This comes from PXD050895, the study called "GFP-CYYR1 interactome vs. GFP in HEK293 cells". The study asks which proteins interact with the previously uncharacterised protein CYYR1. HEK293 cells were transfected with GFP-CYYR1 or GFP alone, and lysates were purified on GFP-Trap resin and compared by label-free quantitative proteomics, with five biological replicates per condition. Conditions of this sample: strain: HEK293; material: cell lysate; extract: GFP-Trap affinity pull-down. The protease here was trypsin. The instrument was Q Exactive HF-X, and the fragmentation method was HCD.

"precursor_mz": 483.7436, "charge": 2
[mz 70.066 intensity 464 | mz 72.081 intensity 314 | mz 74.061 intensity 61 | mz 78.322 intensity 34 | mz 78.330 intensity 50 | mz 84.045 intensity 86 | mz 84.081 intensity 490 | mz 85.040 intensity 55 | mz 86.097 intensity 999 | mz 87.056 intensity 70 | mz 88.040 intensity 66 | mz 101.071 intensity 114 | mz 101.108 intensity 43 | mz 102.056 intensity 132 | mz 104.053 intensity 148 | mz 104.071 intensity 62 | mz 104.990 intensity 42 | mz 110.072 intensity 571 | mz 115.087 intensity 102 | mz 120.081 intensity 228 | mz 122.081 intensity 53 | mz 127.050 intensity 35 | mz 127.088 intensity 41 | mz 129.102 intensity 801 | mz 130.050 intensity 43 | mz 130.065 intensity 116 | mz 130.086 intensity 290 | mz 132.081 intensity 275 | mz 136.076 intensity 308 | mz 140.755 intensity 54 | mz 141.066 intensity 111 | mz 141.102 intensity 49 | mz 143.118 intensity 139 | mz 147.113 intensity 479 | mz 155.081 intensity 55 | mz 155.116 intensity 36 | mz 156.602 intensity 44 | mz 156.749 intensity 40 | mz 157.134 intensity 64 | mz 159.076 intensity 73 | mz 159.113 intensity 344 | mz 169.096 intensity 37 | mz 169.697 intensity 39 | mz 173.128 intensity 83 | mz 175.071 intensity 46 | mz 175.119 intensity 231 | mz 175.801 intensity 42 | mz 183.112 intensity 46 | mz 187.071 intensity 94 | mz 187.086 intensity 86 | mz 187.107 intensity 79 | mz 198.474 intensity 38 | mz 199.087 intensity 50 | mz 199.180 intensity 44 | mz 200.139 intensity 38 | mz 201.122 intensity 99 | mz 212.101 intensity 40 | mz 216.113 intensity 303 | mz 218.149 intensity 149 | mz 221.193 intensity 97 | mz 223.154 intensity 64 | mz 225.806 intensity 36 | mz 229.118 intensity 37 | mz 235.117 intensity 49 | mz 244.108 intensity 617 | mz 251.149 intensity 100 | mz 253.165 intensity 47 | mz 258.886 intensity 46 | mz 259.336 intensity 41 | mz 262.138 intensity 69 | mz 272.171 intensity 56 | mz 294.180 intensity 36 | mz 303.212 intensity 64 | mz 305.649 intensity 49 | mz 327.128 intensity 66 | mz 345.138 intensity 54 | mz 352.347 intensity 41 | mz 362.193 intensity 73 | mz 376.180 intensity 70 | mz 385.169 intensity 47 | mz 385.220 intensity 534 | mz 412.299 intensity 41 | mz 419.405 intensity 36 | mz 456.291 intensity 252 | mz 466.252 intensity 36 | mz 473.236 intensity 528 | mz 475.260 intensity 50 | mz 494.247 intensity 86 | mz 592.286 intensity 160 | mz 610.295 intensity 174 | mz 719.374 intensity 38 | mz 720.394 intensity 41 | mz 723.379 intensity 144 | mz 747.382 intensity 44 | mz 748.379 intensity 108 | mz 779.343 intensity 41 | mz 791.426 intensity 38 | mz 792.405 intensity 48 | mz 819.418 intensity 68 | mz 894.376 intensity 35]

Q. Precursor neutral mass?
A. Neutral mass: 965.473 Da; formula: (m/z − 1.00728) × 2.

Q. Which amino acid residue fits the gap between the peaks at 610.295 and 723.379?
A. A difference of 113.084 is observed; it matches leucine or isoleucine (L/I), residue mass 113.084.

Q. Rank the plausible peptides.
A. GWLHPNDK (99%)

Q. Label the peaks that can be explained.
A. y1 (147.11); y2 (262.14); y3 (376.18); y4 (473.24); y5 (610.30); y5²⁺ (305.65); y6 (723.38); y6²⁺ (362.19); b2 (244.11); b4 (494.25); y1-H2O (129.10); y1-NH3 (130.09); y5-H2O (592.29); a2 (216.11); a4 (466.25); internal PND (327.13); Imm-P (70.07); Imm-K-NH3 (84.08); Imm-L/I (86.10); Imm-N (87.06); Imm-D (88.04); Imm-K (101.11); Imm-H (110.07)

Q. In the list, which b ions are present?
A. b2 and b4.

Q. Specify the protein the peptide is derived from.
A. SHC-transforming protein 1 (SHC1, P29353), residues 147 to 154.